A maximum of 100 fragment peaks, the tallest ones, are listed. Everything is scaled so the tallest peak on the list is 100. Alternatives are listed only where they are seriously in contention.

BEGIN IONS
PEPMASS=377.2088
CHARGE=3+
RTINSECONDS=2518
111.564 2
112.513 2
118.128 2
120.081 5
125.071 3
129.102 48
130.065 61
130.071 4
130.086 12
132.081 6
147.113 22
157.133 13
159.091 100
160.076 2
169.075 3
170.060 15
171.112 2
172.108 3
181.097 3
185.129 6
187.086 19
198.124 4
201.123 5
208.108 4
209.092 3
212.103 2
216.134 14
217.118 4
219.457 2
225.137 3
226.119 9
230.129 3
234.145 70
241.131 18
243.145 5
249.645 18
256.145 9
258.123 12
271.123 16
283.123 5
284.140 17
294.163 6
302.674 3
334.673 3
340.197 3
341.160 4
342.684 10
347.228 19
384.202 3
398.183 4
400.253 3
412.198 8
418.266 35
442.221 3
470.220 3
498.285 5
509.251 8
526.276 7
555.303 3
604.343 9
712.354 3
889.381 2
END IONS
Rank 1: KNPWWAISK
Certainty: 0.99
Next best: none
Modifications: none
Monoisotopic mass: 1128.6080 Da
From protein: Uncharacterized protein (LOC100798239, I1KYW3)
Protein positions: 111-119
Taxon: Glycine max
Peak annotations:
159.091	immonium W
234.145	y(2)
129.102	y(1)-H2O
418.266	y(4)
147.113	y(1)
347.228	y(3)
284.140	int. PW
216.134	y(2)-H2O
157.133	int. AI-CO
258.123	int. WA
130.086	y(1)-NH3
226.119	b(2)-NH3
604.343	y(5)
256.145	int. PW-CO
509.251	b(4)-NH3
526.276	b(4)
294.163	y(5)-NH3^2
185.129	int. AI
243.145	b(2)
201.123	y(4)-NH3^2
398.183	int. NPW
217.118	y(2)-NH3
302.674	y(5)^2
470.220	int. PWW
712.354	b(5)
230.129	int. WA-CO
400.253	y(4)-H2O
340.197	b(3)
212.103	int. NP

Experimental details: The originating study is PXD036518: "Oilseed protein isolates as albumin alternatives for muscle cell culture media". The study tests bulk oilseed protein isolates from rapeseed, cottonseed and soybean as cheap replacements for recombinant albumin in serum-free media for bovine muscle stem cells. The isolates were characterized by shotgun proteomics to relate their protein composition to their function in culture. The sample: organism: Glycine max; material: soybean protein isolate; extract: alkaline extraction, acid precipitation, soluble at pH 7.2, ultrafiltration 3 kDa. Protein cleavage by trypsin. Data were collected with HCD fragmentation on Orbitrap Exploris 480.